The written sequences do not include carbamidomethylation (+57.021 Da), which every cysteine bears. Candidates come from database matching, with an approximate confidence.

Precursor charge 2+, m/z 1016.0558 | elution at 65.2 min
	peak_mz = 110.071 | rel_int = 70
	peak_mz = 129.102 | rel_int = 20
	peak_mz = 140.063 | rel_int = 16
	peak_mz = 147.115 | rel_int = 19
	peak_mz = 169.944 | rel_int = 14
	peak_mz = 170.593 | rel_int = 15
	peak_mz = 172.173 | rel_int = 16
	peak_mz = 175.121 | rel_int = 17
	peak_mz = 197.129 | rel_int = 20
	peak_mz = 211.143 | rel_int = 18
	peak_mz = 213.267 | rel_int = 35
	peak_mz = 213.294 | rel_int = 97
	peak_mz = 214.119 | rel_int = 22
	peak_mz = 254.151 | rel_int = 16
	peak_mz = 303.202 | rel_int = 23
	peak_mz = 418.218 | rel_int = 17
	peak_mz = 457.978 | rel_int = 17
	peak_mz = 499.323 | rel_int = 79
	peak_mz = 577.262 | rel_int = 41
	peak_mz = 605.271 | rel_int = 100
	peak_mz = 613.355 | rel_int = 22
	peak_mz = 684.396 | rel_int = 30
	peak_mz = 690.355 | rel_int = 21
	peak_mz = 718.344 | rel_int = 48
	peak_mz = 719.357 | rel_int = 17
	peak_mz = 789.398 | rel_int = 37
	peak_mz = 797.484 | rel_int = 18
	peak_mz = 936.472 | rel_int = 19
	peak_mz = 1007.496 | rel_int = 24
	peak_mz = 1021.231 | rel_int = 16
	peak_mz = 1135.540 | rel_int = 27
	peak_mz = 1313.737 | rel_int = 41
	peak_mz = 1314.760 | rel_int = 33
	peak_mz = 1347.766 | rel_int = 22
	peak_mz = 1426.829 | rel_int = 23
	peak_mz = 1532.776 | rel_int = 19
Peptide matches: {"(-17.03)-QIDGAHIAFAQVIANPVGVK": "99%"}
Formula: C93H147N25O26
Intensity explained: 62%
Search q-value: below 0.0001
Species: Mycobacterium tuberculosis
Neutral mass: 2030.097 Da
Order taken from the database: Q1-H6, P16-V17, G18-V19
Ions assigned:
- imm H, 110.071
- y1-H2O, 129.102
- y1, 147.115
- a2, 197.129
- internal PVG, 254.151
- y3, 303.202
- y5, 499.323
- b6, 605.271
- y6, 613.355
- y7, 684.396
- a7, 690.355
- b7, 718.344
- b8, 789.398
- y8, 797.484
- b9, 936.472
- b10, 1007.496
- b11, 1135.540
- y13, 1313.737
- y14, 1426.829
- b15, 1532.776

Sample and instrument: Source species: Mycobacterium tuberculosis. Sample conditions: material: cells; medium: Middlebrook 7H9 with OADC; extract: whole-cell lysate, in-gel trypsin digest. Peptides were produced with trypsin as the protease. What were the spectra measured on? Q Exactive.